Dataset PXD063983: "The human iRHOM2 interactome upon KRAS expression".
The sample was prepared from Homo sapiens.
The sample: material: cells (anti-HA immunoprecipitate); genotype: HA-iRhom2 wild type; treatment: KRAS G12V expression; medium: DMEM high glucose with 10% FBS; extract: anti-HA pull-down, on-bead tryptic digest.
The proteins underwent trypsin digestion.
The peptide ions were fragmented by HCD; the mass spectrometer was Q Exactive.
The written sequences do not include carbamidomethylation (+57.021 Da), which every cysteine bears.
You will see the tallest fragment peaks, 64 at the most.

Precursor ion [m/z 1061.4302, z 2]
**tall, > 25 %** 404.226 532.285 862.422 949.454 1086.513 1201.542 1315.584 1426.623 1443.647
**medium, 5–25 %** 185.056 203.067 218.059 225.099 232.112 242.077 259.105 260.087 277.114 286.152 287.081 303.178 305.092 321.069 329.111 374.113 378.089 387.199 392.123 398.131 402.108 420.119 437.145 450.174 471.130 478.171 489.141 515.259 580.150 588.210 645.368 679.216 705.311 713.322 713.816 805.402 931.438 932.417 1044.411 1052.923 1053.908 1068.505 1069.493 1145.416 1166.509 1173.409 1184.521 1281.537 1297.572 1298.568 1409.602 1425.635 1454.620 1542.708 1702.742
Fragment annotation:
  303.18 y2
  404.23 y3
  532.29 y4
  645.37 y5
  805.40 y6
  862.42 y7
  949.45 y8
  1086.51 y9
  1201.54 y10
  1315.58 y11
  1443.65 y12
  1542.71 y13
  1702.74 y14
  203.07 b2
  260.09 b3
  420.12 b4
  580.15 b5
  679.22 b6
  1173.41 b10
  286.15 y2-NH3
  387.20 y3-NH3
  515.26 y4-NH3
  931.44 y8-H2O
  1068.51 y9-H2O
  1069.49 y9-NH3
  1184.52 y10-NH3
  1297.57 y11-H2O
  1298.57 y11-NH3
  1425.64 y12-H2O
  1426.62 y12-NH3
  713.32 y12-H2O 2+
  713.82 y12-NH3 2+
  185.06 b2-H2O
  242.08 b3-H2O
  402.11 b4-H2O
  392.12 a4
  1145.42 a10
  1052.92 precursor-NH3 2+
  218.06 internal GC
  225.10 internal HS
  287.08 internal SGC-H2O
  305.09 internal SGC
  321.07 internal CC
  378.09 internal GCC
Possible peptides:
  DSGCCVQNDHSGCIQTQR	0.99
Mods: only the fixed ones
Formula: C79H128N30O33S3
Precursor mass error: +1.7 ppm
Intensity explained: 82%
Backbone bonds with an ion: 15 of 17
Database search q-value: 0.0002
From protein: Inactive rhomboid protein 2 (RHBDF2, Q6PJF5)